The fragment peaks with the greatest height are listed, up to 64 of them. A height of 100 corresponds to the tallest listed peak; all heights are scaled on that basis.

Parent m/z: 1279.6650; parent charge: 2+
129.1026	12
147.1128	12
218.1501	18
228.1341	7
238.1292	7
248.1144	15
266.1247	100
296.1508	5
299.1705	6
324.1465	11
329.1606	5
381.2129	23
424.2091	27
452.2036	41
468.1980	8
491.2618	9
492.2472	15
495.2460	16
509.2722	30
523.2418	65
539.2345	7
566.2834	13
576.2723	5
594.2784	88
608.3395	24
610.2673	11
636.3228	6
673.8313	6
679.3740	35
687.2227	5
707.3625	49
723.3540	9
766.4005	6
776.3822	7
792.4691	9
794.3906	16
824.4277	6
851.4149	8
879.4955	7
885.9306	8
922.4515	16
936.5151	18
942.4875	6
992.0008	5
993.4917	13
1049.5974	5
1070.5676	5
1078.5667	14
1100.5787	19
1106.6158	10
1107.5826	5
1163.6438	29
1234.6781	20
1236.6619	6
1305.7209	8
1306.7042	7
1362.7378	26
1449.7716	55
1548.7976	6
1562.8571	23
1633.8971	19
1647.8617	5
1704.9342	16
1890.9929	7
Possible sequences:
1. NLM(+15.99)AGHWVAISGAAGGLGSLAVQYAK - moderate
2. NLMAGHW(+15.99)VAISGAAGGLGSLAVQYAK - very weak
3. NLMAGH(+15.99)WVAISGAAGGLGSLAVQYAK - very weak
Same sequence; the site is what is uncertain.
Annotation (top candidate): 147.1128 -> y1; 218.1501 -> y2; 381.2129 -> y3; 509.2722 -> y4; 608.3395 -> y5; 679.3740 -> y6; 792.4691 -> y7; 879.4955 -> y8; 936.5151 -> y9; 1049.5974 -> y10; 1106.6158 -> y11; 1163.6438 -> y12; 1234.6781 -> y13; 1305.7209 -> y14; 1362.7378 -> y15; 1449.7716 -> y16; 1562.8571 -> y17; 1633.8971 -> y18; 228.1341 -> b2; 129.1026 -> y1-H2O; 491.2618 -> y4-H2O; 492.2472 -> y4-NH3; 266.1247 -> internal-AGH; 299.1705 -> internal-AVQ; 452.2036 -> internal-AGHW

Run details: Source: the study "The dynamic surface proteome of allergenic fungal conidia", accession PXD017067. Experimental condition: strain: CEA10; material: resting conidia. Cleaved with trypsin. The spectra were recorded on Q Exactive.